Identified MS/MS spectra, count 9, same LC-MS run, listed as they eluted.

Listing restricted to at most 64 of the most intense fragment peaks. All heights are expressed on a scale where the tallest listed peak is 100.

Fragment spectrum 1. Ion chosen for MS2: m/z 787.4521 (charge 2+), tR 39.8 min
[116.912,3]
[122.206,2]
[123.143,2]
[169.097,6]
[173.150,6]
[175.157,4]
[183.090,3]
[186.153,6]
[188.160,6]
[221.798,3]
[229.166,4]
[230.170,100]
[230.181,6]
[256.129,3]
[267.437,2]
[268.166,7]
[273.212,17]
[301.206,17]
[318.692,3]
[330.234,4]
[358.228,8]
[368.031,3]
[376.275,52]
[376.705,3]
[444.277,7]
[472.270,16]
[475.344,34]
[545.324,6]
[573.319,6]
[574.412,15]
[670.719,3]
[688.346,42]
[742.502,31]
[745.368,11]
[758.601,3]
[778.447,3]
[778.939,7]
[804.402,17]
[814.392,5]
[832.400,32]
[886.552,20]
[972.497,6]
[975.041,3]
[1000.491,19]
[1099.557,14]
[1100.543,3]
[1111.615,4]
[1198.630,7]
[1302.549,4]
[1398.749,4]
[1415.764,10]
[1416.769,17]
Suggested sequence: [+229.1629]-AGNTDGSPAVVK[+229.1629]
ID confidence: 99%
Explained peaks:
m/z 169.097: int PA
m/z 230.170: cleaved tag
m/z 256.129: int SPA
m/z 268.166: int PAV
m/z 273.212: a1
m/z 301.206: b1
m/z 330.234: a2
m/z 358.228: b2
m/z 376.275: y1
m/z 444.277: a3
m/z 472.270: b3
m/z 475.344: y2
m/z 545.324: a4
m/z 573.319: b4
m/z 574.412: y3
m/z 688.346: b5
m/z 742.502: y5
m/z 745.368: b6
m/z 778.447: p-H2O++
m/z 778.939: p-NH3++
m/z 804.402: a7
m/z 814.392: b7-H2O
m/z 832.400: b7
m/z 886.552: y7
m/z 972.497: a9
m/z 1000.491: b9
m/z 1099.557: b10
m/z 1198.630: b11

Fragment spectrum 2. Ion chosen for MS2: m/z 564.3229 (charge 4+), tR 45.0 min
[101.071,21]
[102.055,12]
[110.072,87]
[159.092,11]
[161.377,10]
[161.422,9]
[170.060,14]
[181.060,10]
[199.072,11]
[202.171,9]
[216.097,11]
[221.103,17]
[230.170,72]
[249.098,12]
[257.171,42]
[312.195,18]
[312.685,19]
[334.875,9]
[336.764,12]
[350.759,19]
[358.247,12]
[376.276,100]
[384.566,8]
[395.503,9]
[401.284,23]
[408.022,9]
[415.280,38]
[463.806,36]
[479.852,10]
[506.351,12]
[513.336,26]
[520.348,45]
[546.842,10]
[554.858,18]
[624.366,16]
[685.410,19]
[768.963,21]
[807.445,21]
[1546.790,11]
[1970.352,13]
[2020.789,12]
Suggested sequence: [+229.1629]-K[+229.1629]LEPLSQDEDQHK[+229.1629]
ID confidence: 99%
Explained peaks:
m/z 101.071: Q immonium
m/z 102.055: E immonium
m/z 110.072: H immonium
m/z 216.097: int SQ
m/z 230.170: cleaved tag
m/z 257.171: y2++
m/z 312.685: y3-NH3++
m/z 350.759: b2++
m/z 376.276: y1
m/z 415.280: b3++
m/z 463.806: b4++
m/z 513.336: y2
m/z 520.348: b5++
m/z 554.858: b6-H2O++
m/z 624.366: y3-NH3
m/z 685.410: b8++
m/z 807.445: b10++

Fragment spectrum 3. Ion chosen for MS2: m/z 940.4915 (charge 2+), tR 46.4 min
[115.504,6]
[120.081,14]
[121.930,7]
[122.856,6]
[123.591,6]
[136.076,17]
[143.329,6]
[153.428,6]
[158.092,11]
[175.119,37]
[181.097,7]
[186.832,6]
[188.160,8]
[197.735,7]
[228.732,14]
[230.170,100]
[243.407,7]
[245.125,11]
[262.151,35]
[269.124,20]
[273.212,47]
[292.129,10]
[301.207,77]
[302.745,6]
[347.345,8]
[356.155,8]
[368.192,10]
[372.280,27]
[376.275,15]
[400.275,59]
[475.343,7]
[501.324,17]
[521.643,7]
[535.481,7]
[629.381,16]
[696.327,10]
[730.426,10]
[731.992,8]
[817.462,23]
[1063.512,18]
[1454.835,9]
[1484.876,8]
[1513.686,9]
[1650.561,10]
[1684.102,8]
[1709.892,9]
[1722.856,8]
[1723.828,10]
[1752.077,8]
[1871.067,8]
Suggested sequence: [+229.1629]-AVTQTSPGNVSFAESR
ID confidence: 99%
Explained peaks:
m/z 120.081: F immonium
m/z 158.092: y1-NH3
m/z 175.119: y1
m/z 230.170: cleaved tag
m/z 245.125: y2-NH3
m/z 262.151: y2
m/z 269.124: int PGN
m/z 273.212: a1
m/z 301.207: b1
m/z 356.155: int SPGN
m/z 368.192: int PGNV
m/z 372.280: a2
m/z 400.275: b2
m/z 501.324: b3
m/z 629.381: b4
m/z 696.327: y6
m/z 730.426: b5
m/z 817.462: b6
m/z 1063.512: y10

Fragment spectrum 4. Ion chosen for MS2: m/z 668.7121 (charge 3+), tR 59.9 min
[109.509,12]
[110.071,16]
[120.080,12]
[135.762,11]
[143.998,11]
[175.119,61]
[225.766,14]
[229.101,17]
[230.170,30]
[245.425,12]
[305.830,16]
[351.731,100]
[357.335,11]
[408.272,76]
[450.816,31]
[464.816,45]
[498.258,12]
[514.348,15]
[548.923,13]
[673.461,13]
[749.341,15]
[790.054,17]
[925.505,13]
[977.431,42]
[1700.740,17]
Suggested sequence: [+229.1629]-K[+229.1629]DLLVPMSSTSPDR
ID confidence: 90%
Explained peaks:
m/z 175.119: y1
m/z 229.101: int PM
m/z 230.170: cleaved tag
m/z 351.731: b2++
m/z 408.272: b3++
m/z 464.816: b4++
m/z 514.348: b5++
m/z 749.341: y7
m/z 977.431: y9

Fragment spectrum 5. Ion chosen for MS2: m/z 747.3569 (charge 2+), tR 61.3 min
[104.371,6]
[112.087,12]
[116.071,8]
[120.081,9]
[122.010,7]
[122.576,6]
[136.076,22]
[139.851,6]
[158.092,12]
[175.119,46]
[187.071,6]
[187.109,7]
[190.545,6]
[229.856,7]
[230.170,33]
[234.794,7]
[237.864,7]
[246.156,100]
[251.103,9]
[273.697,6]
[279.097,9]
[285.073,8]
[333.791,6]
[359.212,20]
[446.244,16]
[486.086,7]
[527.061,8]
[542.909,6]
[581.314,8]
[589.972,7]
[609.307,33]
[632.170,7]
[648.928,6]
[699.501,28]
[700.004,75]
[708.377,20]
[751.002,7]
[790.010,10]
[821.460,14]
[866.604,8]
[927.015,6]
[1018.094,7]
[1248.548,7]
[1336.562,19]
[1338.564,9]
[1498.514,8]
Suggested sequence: [+229.1629]-ESYVLC[+45.9877]YDAR
ID confidence: 99%
Explained peaks:
m/z 112.087: R-NH3 immonium
m/z 136.076: Y immonium
m/z 158.092: y1-NH3
m/z 175.119: y1
m/z 187.071: int DA
m/z 230.170: cleaved tag
m/z 246.156: y2
m/z 251.103: int SY
m/z 279.097: int YD
m/z 359.212: b1
m/z 446.244: b2
m/z 581.314: a3
m/z 609.307: b3
m/z 708.377: b4
m/z 821.460: b5
m/z 1248.548: b8

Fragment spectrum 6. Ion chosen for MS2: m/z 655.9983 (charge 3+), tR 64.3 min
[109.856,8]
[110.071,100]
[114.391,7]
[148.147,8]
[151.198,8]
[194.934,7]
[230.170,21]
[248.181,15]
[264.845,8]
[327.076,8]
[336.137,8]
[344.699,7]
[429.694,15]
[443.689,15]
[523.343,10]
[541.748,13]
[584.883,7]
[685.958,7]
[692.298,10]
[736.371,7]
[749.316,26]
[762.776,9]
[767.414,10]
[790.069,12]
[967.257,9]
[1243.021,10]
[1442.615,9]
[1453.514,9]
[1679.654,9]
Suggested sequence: [+229.1629]-DC[+45.9877]PTGHLTVDEFK[+229.1629]
ID confidence: 90%
Explained peaks:
m/z 110.071: H immonium
m/z 230.170: cleaved tag
m/z 443.689: b6++
m/z 523.343: y2
m/z 541.748: b8-H2O++
m/z 692.298: b4
m/z 749.316: b5
m/z 767.414: y4

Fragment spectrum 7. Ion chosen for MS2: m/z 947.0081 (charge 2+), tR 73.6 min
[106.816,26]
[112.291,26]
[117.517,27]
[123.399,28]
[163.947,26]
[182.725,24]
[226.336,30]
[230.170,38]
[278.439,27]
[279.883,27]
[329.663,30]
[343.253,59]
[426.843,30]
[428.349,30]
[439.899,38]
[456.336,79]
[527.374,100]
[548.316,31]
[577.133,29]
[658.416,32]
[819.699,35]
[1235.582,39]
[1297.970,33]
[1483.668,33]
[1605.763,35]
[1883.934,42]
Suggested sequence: [+229.1629]-LLAMPPNETC[+45.9877]TAK[+229.1629]
ID confidence: 90%
Explained peaks:
m/z 230.170: cleaved tag
m/z 343.253: b1
m/z 428.349: a2
m/z 456.336: b2
m/z 527.374: b3
m/z 658.416: b4
m/z 1235.582: y9

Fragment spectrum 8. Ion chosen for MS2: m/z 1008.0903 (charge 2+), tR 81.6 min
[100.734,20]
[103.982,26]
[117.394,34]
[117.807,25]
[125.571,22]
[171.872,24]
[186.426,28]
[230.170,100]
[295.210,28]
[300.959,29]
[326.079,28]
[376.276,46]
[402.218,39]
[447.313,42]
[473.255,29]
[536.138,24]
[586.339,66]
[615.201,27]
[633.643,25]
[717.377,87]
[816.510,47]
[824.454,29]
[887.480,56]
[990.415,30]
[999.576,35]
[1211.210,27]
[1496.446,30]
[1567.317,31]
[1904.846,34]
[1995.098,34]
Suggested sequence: [+229.1629]-GDALMVAQLAGIQAAK[+229.1629]
ID confidence: 99%
Explained peaks:
m/z 230.170: cleaved tag
m/z 376.276: y1
m/z 402.218: b2
m/z 447.313: y2
m/z 473.255: b3
m/z 586.339: b4
m/z 717.377: b5
m/z 816.510: y6
m/z 887.480: b7
m/z 999.576: p-NH3++

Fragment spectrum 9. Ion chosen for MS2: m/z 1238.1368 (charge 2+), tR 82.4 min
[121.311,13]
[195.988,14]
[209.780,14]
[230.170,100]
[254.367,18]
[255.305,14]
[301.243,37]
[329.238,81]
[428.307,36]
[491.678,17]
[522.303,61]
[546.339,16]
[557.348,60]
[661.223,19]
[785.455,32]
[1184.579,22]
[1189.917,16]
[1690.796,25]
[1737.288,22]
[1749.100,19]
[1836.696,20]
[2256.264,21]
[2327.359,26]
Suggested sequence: [+229.1629]-VVELDTLEYGSQFQDALYR
ID confidence: 90%
Explained peaks:
m/z 230.170: cleaved tag
m/z 301.243: a1
m/z 329.238: b1
m/z 428.307: b2
m/z 522.303: y4
m/z 557.348: b3
m/z 785.455: b5
m/z 1184.579: y10
m/z 1690.796: y14

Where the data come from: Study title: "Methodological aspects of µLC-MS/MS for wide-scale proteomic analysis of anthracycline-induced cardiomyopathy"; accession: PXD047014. The analysed material came from Oryctolagus cuniculus. The proteins had been digested by trypsin. Spectra were acquired by HCD fragmentation; the instrument was Q Exactive.